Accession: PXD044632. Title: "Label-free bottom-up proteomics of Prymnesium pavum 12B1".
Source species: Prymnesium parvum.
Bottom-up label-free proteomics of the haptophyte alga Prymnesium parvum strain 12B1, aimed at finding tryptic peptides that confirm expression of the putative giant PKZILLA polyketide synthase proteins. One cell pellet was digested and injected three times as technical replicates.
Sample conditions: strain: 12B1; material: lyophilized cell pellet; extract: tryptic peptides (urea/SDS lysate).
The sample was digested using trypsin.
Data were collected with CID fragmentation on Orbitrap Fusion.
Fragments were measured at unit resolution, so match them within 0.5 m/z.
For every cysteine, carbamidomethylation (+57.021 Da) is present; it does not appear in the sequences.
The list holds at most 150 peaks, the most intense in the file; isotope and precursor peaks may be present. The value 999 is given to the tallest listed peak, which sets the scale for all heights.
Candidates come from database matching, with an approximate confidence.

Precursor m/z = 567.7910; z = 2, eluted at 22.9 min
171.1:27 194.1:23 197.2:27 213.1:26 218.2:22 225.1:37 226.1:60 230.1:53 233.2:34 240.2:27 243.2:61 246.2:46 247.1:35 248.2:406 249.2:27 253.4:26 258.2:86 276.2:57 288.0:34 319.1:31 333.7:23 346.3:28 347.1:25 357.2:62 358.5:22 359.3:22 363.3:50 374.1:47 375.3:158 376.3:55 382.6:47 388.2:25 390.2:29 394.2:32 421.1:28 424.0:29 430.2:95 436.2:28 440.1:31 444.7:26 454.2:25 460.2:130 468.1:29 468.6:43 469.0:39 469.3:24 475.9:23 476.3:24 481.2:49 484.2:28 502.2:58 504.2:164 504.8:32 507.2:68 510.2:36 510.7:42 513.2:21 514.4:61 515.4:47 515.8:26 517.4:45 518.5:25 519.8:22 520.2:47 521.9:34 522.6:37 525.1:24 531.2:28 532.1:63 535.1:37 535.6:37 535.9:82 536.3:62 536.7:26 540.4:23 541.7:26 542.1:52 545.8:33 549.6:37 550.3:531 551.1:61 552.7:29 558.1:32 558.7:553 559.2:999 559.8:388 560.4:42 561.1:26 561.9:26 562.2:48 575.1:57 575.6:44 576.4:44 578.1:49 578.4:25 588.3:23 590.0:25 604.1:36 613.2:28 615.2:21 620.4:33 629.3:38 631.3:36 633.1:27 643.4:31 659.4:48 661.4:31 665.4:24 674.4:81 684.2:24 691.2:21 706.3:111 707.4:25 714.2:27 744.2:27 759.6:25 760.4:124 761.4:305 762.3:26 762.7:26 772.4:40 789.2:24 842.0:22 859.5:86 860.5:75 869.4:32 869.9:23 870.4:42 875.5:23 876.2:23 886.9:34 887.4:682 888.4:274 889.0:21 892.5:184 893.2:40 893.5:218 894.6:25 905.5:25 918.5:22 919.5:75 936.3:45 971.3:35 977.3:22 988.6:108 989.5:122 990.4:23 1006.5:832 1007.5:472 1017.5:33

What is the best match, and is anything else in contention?
KNMSVAEVEK 99%

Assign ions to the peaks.
b2-NH3 226.1 | b2 243.2 | y2-H2O 258.2 | y2 276.2 | y3 375.3 | y3+i 376.3 | b8(2+) 430.2 | y4 504.2 | parent-H2O(2+) 559.2 | b6 631.3 | y6 674.4 | b7 760.4 | y7 761.4 | y7+i 762.3 | b8 859.5 | y8 892.5 | b9 988.6 | y9-NH3 989.5 | y9-NH3+i 990.4 | y9 1006.5 | y9+i 1007.5

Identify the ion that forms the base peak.
The peak at m/z 559.2 comes from parent-H2O(2+), that is, the whole peptide after loss of water.

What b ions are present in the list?
b2, b6, b7, b8 and b9.

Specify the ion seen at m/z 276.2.
What appears at m/z 276.2 is y2, namely the last 2 residues (EK), charge 1+.